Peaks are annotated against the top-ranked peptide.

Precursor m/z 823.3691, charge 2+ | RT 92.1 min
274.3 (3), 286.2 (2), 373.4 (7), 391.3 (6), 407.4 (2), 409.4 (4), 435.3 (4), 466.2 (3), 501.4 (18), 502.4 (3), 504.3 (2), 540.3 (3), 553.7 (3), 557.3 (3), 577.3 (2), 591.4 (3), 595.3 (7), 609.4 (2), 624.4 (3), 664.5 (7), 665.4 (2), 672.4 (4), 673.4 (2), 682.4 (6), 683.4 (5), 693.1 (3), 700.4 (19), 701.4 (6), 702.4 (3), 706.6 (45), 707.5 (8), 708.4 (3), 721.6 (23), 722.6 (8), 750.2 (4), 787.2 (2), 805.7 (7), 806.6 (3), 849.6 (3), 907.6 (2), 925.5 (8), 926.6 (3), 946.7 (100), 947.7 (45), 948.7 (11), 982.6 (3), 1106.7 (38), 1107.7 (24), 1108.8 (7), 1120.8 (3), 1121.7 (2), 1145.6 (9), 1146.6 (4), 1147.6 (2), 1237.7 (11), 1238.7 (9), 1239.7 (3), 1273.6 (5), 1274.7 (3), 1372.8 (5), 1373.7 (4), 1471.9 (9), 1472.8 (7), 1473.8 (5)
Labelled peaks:
m/z 274.3: y2 +VR
m/z 373.4: y3 +V
m/z 501.4: y4 +Q
m/z 664.5: y5 +Y
m/z 721.6: y6 +G
m/z 849.6: y7 +Q
m/z 946.7: y8 +P
m/z 1106.7: y9 +C[Carbamidomethyl]
m/z 1237.7: y10 +M
m/z 706.6: y11^2 +C[Propionamide]
m/z 409.4: b3 +FSC[Propionamide]
m/z 540.3: b4 +M
m/z 700.4: b5 +C[Carbamidomethyl]
m/z 925.5: b7 +PQ
m/z 982.6: b8 +G
m/z 1145.6: b9 +Y
m/z 1273.6: b10 +Q
m/z 1372.8: b11 +V
m/z 1471.9: b12 +V
m/z 391.3: b3-H2O
m/z 682.4: b5-H2O
m/z 907.6: b7-H2O
m/z 672.4: a5
m/z 502.4: y4 13C
m/z 665.4: y5 13C
m/z 701.4: b5 13C
m/z 722.6: y6 13C
m/z 926.6: b7 13C
m/z 947.7: y8 13C
m/z 1107.7: y9 13C
m/z 1146.6: b9 13C
m/z 1238.7: y10 13C
m/z 1274.7: b10 13C
m/z 1373.7: b11 13C
m/z 1472.8: b12 13C
Possible sequences:
1. FSC[Propionamide]MC[Carbamidomethyl]PQGYQVVR (0.90)
Calculated monoisotopic mass: 1644.7211 Da | Precursor error: +1.6 ppm | Bonds covered: 11 of 12 | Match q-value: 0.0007 | Source protein: EGF-containing fibulin-like extracellular matrix protein 1 (EFEMP1, Q12805) | Residues: 316-328 | Observed mass: 1644.724 Da | Order taken from the database: F1-S2

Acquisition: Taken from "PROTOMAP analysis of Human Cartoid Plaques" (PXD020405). The sample under study is from Homo sapiens. The sample: material: carotid atherosclerotic plaque tissue; clinical group: carotid atherosclerosis; method: SDS-PAGE in-gel tryptic digest, label-free LC-MS/MS; fraction: gel band 9. Enzyme used for proteolysis: trypsin. How were the ions fragmented? By CID. Fragment tolerance: 0.5 m/z.